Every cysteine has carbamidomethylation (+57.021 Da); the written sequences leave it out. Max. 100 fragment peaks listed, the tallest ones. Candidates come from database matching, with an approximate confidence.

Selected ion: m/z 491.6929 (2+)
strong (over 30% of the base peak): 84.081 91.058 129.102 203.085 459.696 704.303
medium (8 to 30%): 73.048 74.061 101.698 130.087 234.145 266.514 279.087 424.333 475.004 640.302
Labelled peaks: y2 +SK 234.15, y6 704.30, b2 +MM[Oxidation] 279.09, y1-H2O 129.10, y1-NH3 130.09, y6-CH4SO 640.30, precursor-CH4SO 2+ 459.70, immonium K-NH3 84.08
Top hit: MM[Oxidation]DAM[Oxidation]HSK, probability 55%; or M[Oxidation]MDAM[Oxidation]HSK, probability 35%
Species: Nasonia vitripennis | Neutral mass: 981.371 Da

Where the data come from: The specimen is from Nasonia vitripennis. Proteins were subjected to digestion with trypsin. Measured on Q Exactive HF.